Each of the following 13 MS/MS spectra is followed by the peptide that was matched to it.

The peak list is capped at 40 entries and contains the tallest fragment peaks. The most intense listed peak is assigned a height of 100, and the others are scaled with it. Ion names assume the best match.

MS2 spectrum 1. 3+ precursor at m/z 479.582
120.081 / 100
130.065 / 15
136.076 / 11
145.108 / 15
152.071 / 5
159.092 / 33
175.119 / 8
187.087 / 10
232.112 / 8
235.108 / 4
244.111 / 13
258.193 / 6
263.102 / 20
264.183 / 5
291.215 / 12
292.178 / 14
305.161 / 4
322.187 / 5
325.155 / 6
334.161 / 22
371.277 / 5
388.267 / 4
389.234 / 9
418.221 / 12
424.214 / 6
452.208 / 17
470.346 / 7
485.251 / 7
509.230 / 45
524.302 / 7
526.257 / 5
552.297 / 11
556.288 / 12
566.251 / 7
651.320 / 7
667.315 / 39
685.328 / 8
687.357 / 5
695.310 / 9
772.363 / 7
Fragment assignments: 175.119 is y1 +R | 322.187 is y2 +F | 485.251 is y3 +Y | 556.288 is y4 +A | 685.328 is y5 +E | 772.363 is y6 +S | 258.193 is b1 +(+144.10)-I | 389.234 is b2 +M | 552.297 is b3 +Y | 305.161 is y2-NH3 | 667.315 is y5-H2O | 334.161 is y5-H2O^2 | 524.302 is a3 | 235.108 is int(AY) | 120.081 is imm. F | 136.076 is imm. Y | 145.108 is intact tag
Likeliest peptide: (+144.10)-IMYLSEAYFR, probability 99%
Calculated monoisotopic mass: 1435.7292 Da; From protein: Sulfide:quinone oxidoreductase, mitochondrial (Sqor, Q9R112); Protein positions: 208-217; Protein's organism: Mus musculus

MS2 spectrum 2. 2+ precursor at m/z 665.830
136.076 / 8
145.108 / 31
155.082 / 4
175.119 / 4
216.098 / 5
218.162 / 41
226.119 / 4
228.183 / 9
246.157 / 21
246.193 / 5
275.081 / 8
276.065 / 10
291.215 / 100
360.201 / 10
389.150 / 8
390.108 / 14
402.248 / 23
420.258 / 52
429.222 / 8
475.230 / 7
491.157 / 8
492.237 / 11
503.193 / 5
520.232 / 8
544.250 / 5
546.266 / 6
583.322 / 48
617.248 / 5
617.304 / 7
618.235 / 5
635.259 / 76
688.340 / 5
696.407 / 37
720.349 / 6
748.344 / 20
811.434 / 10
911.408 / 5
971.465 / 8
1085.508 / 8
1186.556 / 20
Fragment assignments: 291.215 is y1 +K(+144.10) | 420.258 is y2 +E | 583.322 is y3 +Y | 696.407 is y4 +L | 811.434 is y5 +D | 971.465 is y6 +C(+57.02) | 1085.508 is y7 +N | 246.157 is b1 +(+144.10)-T | 360.201 is b2 +N | 520.232 is b3 +C(+57.02) | 635.259 is b4 +D | 748.344 is b5 +L | 911.408 is b6 +Y | 402.248 is y2-H2O | 617.248 is b4-H2O | 618.235 is b4-NH3 | 218.162 is a1 | 492.237 is a3 | 720.349 is a5 | 275.081 is int(NC(+57.02)) | 276.065 is int(C(+57.02)D) | 389.150 is int(C(+57.02)DL) | 390.108 is int(NC(+57.02)D) | 503.193 is int(NC(+57.02)DL) | 136.076 is imm. Y | 145.108 is intact tag
Likeliest peptide: (+144.10)-TNC(+57.02)DLYEK(+144.10), probability 99%
Calculated monoisotopic mass: 1329.6478 Da; From protein: Albumin (Alb, P07724); Protein positions: 414-421; Protein's organism: Mus musculus

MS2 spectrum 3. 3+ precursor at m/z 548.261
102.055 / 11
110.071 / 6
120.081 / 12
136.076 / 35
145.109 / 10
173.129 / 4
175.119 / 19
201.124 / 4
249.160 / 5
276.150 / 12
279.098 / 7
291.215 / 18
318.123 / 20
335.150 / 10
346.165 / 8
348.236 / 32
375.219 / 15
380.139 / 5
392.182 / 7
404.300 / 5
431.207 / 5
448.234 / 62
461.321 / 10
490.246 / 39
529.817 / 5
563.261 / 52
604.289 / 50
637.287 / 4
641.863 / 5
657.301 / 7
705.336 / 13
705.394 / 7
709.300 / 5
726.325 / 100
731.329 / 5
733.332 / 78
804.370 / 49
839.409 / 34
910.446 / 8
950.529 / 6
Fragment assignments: 175.119 is y1 +R | 839.409 is y7 | 910.446 is y8 +A | 604.289 is b5 | 733.332 is b6 +E | 804.370 is b7 +A | 705.336 is a6 | 102.055 is imm. E | 120.081 is imm. F | 145.109 is intact tag
Likeliest peptide: (+144.10)-GM(+15.99)PTGEAMVAFESR, probability 90%
Calculated monoisotopic mass: 1641.7613 Da; From protein: RNA-binding protein 12 (Rbm12, Q8R4X3); Protein positions: 954-967; Protein's organism: Mus musculus

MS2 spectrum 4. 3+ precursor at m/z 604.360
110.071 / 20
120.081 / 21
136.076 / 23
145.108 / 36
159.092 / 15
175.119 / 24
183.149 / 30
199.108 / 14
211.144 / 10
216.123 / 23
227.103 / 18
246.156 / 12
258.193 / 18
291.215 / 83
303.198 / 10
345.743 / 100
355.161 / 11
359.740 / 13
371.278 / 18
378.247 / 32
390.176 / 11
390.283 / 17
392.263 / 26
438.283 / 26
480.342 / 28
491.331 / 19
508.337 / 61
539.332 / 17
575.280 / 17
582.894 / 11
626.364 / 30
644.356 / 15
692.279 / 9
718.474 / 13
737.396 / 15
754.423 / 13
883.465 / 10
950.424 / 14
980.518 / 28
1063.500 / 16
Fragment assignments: 291.215 is y1 +K(+144.10) | 438.283 is y2 +F | 539.332 is y3 +T | 626.364 is y4 +S | 754.423 is y5 +Q | 883.465 is y6 +E | 980.518 is y7 +P | 258.193 is b1 +(+144.10)-L | 371.278 is b2 +L | 508.337 is b3 +H | 303.198 is b4^2 +P | 718.474 is b5 +I | 359.740 is b5^2 | 737.396 is y5-NH3 | 480.342 is a3 | 183.149 is int(PI-CO) | 199.108 is int(PE-CO) | 211.144 is int(PI) | 227.103 is int(PE) | 355.161 is int(PEQ) | 110.071 is imm. H | 120.081 is imm. F | 145.108 is intact tag
Likeliest peptide: (+144.10)-LLHPIIPEQSTFK(+144.10), probability 99%
Calculated monoisotopic mass: 1810.0596 Da; From protein: Protein SGT1 homolog (Sugt1, Q9CX34); Protein positions: 195-207; Protein's organism: Mus musculus

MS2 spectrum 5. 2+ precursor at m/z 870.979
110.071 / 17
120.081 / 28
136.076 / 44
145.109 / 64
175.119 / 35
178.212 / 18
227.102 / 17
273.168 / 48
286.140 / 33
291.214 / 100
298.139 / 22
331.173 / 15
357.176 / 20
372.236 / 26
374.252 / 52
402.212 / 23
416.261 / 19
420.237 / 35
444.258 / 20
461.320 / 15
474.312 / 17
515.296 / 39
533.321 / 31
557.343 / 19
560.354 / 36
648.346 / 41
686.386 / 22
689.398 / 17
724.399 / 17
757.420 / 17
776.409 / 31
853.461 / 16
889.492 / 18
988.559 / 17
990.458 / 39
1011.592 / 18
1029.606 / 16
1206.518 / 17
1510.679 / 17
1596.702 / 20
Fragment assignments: 291.214 is y1 +K(+144.10) | 273.168 is b1 +(+144.10)-Q | 420.237 is b2 +F | 533.321 is b3 +I | 648.346 is b4 +D | 776.409 is b5 +Q | 889.492 is b6 +L | 988.559 is b7 +V | 374.252 is y2-CH4SO | 560.354 is y4-CH4SO | 689.398 is y5-CH4SO | 1029.606 is y8-CH4SO | 357.176 is int(IDQ) | 120.081 is imm. F | 145.109 is intact tag
Likeliest peptide: (+144.10)-QFIDQLVESVM(+15.99)K(+144.10), probability 99%
Calculated monoisotopic mass: 1739.9371 Da

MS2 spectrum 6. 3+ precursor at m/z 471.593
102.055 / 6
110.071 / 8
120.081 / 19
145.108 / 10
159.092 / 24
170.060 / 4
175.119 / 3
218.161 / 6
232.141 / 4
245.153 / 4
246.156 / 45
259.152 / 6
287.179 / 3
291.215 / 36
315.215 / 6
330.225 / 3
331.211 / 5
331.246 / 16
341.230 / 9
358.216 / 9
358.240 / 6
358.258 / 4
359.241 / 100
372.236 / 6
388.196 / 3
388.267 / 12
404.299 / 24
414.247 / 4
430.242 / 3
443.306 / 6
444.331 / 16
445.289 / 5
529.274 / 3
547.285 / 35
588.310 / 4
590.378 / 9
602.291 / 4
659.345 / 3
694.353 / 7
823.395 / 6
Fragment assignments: 291.215 is y1 +K(+144.10) | 404.299 is y2 +L | 590.378 is y3 +W | 232.141 is b1 +(+144.10)-S | 331.211 is b2 +V | 547.285 is b4 +TD | 694.353 is b5 +F | 823.395 is b6 +E | 287.179 is y3-NH3^2 | 414.247 is b3-H2O | 529.274 is b4-H2O | 102.055 is imm. E | 120.081 is imm. F | 159.092 is imm. W | 145.108 is intact tag
Likeliest peptide: (+144.10)-SVTDFEWLK(+144.10), probability 99%
Calculated monoisotopic mass: 1411.7591 Da; From protein: Dynein axonemal heavy chain 8 (Dnah8, Q91XQ0); Protein positions: 2017-2025; Protein's organism: Mus musculus

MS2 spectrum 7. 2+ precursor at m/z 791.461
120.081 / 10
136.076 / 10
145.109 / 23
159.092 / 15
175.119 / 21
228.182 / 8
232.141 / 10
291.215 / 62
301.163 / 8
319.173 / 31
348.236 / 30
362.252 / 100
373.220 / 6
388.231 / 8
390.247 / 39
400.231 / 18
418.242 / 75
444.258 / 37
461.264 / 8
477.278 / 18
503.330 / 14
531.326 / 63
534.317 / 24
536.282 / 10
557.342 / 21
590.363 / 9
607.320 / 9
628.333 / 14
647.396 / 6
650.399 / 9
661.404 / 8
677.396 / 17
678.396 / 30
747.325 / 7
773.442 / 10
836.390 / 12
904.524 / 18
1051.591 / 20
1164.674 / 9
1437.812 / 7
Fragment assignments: 291.215 is y1 +K(+144.10) | 362.252 is y2 +A | 477.278 is y3 +D | 590.363 is y4 +L | 677.396 is y5 +S | 904.524 is y7 +LN | 1051.591 is y8 +F | 1164.674 is y9 +L | 232.141 is b1 +(+144.10)-S | 319.173 is b2 +S | 418.242 is b3 +V | 531.326 is b4 +L | 678.396 is b5 +F | 301.163 is b2-H2O | 400.231 is b3-H2O | 390.247 is a3 | 503.330 is a4 | 650.399 is a5 | 120.081 is imm. F | 145.109 is intact tag
Likeliest peptide: (+144.10)-SSVLFLNSLDAK(+144.10), probability 99%
Calculated monoisotopic mass: 1580.9017 Da; From protein: DnaJ homolog subfamily C member 10 (Dnajc10, Q9DC23); Protein positions: 326-337; Protein's organism: Mus musculus

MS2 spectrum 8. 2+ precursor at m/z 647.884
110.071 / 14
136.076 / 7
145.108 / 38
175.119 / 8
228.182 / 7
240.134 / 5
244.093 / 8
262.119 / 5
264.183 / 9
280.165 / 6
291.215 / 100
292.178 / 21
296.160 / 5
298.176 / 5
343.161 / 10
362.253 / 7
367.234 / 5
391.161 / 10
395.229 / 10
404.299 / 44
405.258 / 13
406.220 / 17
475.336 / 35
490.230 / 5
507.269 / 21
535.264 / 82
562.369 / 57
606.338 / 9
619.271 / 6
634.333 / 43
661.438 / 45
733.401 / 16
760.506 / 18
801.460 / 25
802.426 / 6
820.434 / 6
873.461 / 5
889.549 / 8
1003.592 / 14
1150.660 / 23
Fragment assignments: 291.215 is y1 +K(+144.10) | 404.299 is y2 +L | 475.336 is y3 +A | 562.369 is y4 +S | 661.438 is y5 +V | 760.506 is y6 +V | 889.549 is y7 +E | 1003.592 is y8 +N | 292.178 is b1 +(+144.10)-F | 406.220 is b2 +N | 535.264 is b3 +E | 634.333 is b4 +V | 733.401 is b5 +V | 820.434 is b6 +S | 802.426 is b6-H2O | 873.461 is b7-H2O | 264.183 is a1 | 507.269 is a3 | 606.338 is a4 | 244.093 is int(NE) | 343.161 is int(NEV) | 145.108 is intact tag
Likeliest peptide: (+144.10)-FNEVVSALK(+144.10), probability 99%
Calculated monoisotopic mass: 1293.7536 Da; From protein: Unconventional myosin-VI (Myo6, Q64331); Protein positions: 853-861; Protein's organism: Mus musculus

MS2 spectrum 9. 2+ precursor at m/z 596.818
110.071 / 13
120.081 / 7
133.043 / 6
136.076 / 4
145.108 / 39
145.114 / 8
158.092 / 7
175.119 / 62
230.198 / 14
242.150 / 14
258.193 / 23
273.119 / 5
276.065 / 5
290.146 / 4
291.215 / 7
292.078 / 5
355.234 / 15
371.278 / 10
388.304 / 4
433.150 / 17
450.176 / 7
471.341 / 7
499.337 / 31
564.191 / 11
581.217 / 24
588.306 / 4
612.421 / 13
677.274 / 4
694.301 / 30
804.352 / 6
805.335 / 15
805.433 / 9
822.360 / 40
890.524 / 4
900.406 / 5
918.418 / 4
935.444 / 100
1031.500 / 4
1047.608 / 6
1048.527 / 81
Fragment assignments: 175.119 is y1 +R | 290.146 is y2 +D | 450.176 is y3 +C(+57.02) | 581.217 is y4 +M | 694.301 is y5 +I | 822.360 is y6 +Q | 935.444 is y7 +L | 258.193 is b1 +(+144.10)-I | 371.278 is b2 +L | 499.337 is b3 +Q | 612.421 is b4 +I | 158.092 is y1-NH3 | 273.119 is y2-NH3 | 433.150 is y3-NH3 | 564.191 is y4-NH3 | 677.274 is y5-NH3 | 804.352 is y6-H2O | 805.335 is y6-NH3 | 918.418 is y7-NH3 | 230.198 is a1 | 471.341 is a3 | 588.306 is precursor-NH3^2 | 242.150 is int(LQ) | 276.065 is int(C(+57.02)D) | 292.078 is int(MC(+57.02)) | 355.234 is int(LQI) | 133.043 is imm. C(cam) | 145.108 is intact tag
Likeliest peptide: (+144.10)-ILQIMC(+57.02)DR, probability 99%
Calculated monoisotopic mass: 1191.6226 Da; From protein: Acyl-CoA dehydrogenase family member 11 (Acad11, Q80XL6); Protein positions: 645-652; Protein's organism: Mus musculus

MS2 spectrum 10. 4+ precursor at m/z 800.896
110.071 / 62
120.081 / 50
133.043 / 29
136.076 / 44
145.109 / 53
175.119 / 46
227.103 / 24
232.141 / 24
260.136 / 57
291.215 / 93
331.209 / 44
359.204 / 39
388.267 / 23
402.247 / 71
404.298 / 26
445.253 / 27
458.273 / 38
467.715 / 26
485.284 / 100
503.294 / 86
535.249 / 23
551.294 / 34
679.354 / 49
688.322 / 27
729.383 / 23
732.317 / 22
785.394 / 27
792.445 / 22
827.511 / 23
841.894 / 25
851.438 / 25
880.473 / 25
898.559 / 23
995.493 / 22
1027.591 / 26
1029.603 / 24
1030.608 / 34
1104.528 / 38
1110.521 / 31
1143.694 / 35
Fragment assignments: 175.119 is y1 +R | 827.511 is y7 | 1027.591 is y9 +EA | 260.136 is b1 +(+144.10)-D | 359.204 is b2 +V | 732.317 is b5 +EED | 841.894 is b11^2 | 232.141 is a1 | 331.209 is a2 | 110.071 is imm. H | 136.076 is imm. Y | 145.109 is intact tag
Likeliest peptide: (+144.10)-DVEEDAYK(+144.10)EWEPEHQEAALLLQNR, probability 90%
Calculated monoisotopic mass: 3199.5666 Da; From protein: Phospholipid-transporting ATPase IK (Atp8b3, Q6UQ17); Protein positions: 609-632; Protein's organism: Mus musculus

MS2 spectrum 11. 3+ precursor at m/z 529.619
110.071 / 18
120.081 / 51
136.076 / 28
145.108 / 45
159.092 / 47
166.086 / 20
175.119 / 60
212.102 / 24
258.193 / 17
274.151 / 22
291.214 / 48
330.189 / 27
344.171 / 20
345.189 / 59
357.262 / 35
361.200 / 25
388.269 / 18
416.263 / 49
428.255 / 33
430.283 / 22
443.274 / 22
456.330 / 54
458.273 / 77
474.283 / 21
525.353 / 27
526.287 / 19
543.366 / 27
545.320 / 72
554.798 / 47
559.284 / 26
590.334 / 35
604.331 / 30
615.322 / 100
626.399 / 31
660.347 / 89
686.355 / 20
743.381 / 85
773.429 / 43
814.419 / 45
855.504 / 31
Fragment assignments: 175.119 is y1 +R | 361.200 is y2 +W | 474.283 is y3 +I | 545.320 is y4 +A | 660.347 is y5 +D | 773.429 is y6 +L | 330.189 is b2 +(+144.10)-GQ | 443.274 is b3 +L | 615.322 is b5 +GD | 686.355 is b6 +A | 743.381 is b7 +G | 814.419 is b8 +A | 344.171 is y2-NH3 | 159.092 is imm. W | 145.108 is intact tag
Likeliest peptide: (+144.10)-GQLGDAGALDAIWR, probability 99%
Calculated monoisotopic mass: 1585.8334 Da; From protein: Tyrosine-protein phosphatase non-receptor type 23 (Ptpn23, Q6PB44); Protein positions: 1239-1252; Protein's organism: Mus musculus

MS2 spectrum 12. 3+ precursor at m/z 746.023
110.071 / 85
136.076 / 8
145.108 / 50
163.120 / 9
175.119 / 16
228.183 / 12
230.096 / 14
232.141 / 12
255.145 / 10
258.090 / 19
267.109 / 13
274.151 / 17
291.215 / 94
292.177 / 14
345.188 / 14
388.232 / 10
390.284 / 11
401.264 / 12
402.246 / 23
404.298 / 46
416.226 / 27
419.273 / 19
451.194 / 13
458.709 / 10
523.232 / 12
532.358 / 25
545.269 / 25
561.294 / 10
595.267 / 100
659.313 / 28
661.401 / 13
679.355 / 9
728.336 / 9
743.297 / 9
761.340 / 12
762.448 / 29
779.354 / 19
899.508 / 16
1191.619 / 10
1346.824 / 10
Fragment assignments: 291.215 is y1 +K(+144.10) | 419.273 is y2 +Q | 532.358 is y3 +L | 661.401 is y4 +E | 762.448 is y5 +T | 899.508 is y6 +H | 1191.619 is y8 +YE | 292.177 is b1 +(+144.10)-F | 595.267 is b4 +MGD | 779.354 is b6 +PS | 458.709 is b7^2 +H | 523.232 is b8^2 +E | 401.264 is y2-H2O | 402.246 is y2-NH3 | 761.340 is b6-H2O | 267.109 is int(HE) | 451.194 is int(PSHE) | 743.297 is int(PSHEYE) | 110.071 is imm. H | 136.076 is imm. Y | 145.108 is intact tag
Likeliest peptide: (+144.10)-FMGDPSHEYEHTELQK(+144.10), probability 99%
Calculated monoisotopic mass: 2235.0510 Da; From protein: Radial spoke head protein 9 homolog (Rsph9, Q9D9V4); Protein positions: 103-118; Protein's organism: Mus musculus

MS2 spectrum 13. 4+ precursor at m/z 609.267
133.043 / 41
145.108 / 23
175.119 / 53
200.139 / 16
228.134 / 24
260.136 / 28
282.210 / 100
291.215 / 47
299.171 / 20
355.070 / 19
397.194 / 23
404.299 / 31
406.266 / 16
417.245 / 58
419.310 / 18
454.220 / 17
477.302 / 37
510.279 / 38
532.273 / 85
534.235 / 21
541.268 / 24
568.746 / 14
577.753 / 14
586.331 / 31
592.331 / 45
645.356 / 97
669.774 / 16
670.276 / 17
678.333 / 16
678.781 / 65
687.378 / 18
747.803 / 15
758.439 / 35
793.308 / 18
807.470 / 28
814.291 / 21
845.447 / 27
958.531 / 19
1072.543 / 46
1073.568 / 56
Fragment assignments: 175.119 is y1 +R | 417.245 is y3 +LE | 532.273 is y4 +D | 645.356 is y5 +I | 758.439 is y6 +L | 541.268 is b3 +(+144.10)-C(+57.02)VH | 678.333 is b4 +H | 454.220 is b6^2 +TQ | 534.235 is b7^2 +C(+57.02) | 577.753 is b8^2 +S | 678.781 is b10^2 +SD | 568.746 is b8-H2O^2 | 669.774 is b10-H2O^2 | 133.043 is imm. C(cam) | 145.108 is intact tag | 670.276 is b10-H2O^2 isotope
Likeliest peptide: (+144.10)-C(+57.02)VHHTQC(+57.02)SSDC(+57.02)C(+57.02)LIDLER, probability 99%
Calculated monoisotopic mass: 2433.0416 Da; From protein: Colipase-like protein 2 (Clpsl2, Q3UW21); Protein positions: 36-53; Protein's organism: Mus musculus

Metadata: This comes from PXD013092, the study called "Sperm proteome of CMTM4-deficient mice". This one is from Mus musculus. Experimental condition: material: sperm; itraq mix: Cmtm4 knockout and wild type. Protease: trypsin. Tandem mass spectra were obtained on Q Exactive.